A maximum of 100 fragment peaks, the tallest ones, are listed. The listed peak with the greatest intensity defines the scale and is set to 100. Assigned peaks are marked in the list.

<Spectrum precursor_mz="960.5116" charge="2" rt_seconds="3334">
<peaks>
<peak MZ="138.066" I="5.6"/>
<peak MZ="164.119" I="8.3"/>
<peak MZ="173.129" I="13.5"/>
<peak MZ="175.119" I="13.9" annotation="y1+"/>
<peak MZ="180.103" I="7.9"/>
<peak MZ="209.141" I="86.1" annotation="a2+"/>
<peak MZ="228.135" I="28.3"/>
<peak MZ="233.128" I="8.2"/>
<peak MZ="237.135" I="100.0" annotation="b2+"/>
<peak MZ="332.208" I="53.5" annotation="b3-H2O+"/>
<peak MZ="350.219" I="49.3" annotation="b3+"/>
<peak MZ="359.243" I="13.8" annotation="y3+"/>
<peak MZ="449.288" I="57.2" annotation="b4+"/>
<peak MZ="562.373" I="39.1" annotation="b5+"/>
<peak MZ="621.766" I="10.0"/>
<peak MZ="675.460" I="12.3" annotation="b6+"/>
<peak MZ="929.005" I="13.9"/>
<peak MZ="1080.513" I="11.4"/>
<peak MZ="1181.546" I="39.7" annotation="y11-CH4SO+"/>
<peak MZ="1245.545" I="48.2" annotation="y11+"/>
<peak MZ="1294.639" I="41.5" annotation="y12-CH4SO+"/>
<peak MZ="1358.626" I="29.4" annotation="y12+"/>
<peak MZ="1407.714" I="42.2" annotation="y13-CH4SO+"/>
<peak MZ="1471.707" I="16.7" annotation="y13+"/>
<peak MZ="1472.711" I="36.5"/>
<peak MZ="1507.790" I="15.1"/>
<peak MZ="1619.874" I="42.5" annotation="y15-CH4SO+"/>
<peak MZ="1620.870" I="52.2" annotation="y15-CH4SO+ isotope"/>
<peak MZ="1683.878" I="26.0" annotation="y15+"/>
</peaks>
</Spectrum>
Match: HVLVLLTDM[+15.9949]SSYADALR
How sure: 90%
Could also be: none
Elemental formula: C84H138N22O27S; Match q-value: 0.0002; From protein: V-type proton ATPase subunit B (vatB, Q76NU1); Protein positions: 269-285; Protein's organism: Dictyostelium discoideum; Residues whose order the peaks leave open: H1-V2, T7-D14, A15-L16

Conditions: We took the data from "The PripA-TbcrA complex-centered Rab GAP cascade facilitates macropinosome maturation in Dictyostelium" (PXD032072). The specimen is from Dictyostelium discoideum. Protein digestion was performed with trypsin. Fragment spectra were generated by HCD and measured on Q Exactive.